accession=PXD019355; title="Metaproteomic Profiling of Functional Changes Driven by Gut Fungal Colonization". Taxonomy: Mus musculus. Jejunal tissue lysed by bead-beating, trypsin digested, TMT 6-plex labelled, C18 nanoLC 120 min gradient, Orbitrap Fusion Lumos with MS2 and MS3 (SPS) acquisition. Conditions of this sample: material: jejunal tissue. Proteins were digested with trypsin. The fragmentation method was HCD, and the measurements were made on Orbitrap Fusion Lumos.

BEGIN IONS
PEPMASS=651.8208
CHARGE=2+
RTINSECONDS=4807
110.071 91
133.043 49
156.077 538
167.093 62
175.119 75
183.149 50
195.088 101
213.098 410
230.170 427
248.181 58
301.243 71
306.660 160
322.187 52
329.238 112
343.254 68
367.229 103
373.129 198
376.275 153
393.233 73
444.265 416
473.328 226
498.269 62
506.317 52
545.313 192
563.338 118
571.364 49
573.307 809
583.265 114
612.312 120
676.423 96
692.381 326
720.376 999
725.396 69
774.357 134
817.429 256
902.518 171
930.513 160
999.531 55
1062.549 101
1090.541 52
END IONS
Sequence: [TMT6plex]-VDEFPLC[Carbamidomethyl]GH
Confidence: very high
PTMs: a TMT 6/10/11-plex tag on the N-terminus and carbamidomethylation on C7; Monoisotopic mass: 1301.6277 Da; Error: -0.5 ppm; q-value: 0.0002; Order not shown by the fragments: none
Labelled peaks: 156.077 = y1; 213.098 = y2; 373.129 = y3; 583.265 = y5; 329.238 = b1; 444.265 = b2; 573.307 = b3; 720.376 = b4; 817.429 = b5; 930.513 = b6; 1090.541 = b7; 195.088 = y2-H2O; 301.243 = a1; 545.313 = a3; 692.381 = a4; 902.518 = a6; 1062.549 = a7; 110.071 = immonium H; 133.043 = immonium C(cam); 230.170 = tag ion